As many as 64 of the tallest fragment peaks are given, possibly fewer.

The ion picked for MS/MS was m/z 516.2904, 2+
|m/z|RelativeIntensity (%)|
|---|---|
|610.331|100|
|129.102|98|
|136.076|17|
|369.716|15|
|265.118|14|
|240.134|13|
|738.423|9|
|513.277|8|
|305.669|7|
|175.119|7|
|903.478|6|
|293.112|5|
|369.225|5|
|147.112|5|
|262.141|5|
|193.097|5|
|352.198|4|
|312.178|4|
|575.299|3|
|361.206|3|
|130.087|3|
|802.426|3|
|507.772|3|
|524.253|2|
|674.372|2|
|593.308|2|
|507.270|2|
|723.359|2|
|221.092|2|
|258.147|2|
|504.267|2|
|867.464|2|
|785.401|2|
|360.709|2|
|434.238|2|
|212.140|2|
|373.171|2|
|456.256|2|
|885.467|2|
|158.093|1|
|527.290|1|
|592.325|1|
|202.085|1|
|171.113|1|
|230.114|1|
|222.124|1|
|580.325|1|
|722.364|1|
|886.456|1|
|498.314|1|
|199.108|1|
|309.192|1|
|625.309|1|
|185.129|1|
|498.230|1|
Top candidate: KTQVALEDK, 0.90
PTMs: none
Elemental formula: C44H78N12O16
Monoisotopic mass: 1030.5659 Da
Precursor error: +0.4 ppm
Intensity explained: 36%
Cleavages seen: 7 of 8
Precursor neutral mass: 1030.566 Da
Marked peaks:
- 147.112: y(1)
- 262.141: y(2)
- 504.267: y(4)
- 575.299: y(5)
- 674.372: y(6)
- 802.426: y(7)
- 903.478: y(8)
- 885.467: b(8)
- 129.102: y(1)-H2O
- 130.087: y(1)-NH3
- 373.171: y(3)-H2O
- 785.401: y(7)-NH3
- 886.456: y(8)-NH3
- 212.140: b(2)-H2O
- 867.464: b(8)-H2O
- 434.238: b(8)-H2O^2+
- 507.772: parent-NH3^2+

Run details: Single run from the rat cardiomyoblast cell line H9c2, labelled GA. Conditions of this sample: strain: H9c2. Proteolysis was carried out with trypsin. Fragmentation used: HCD.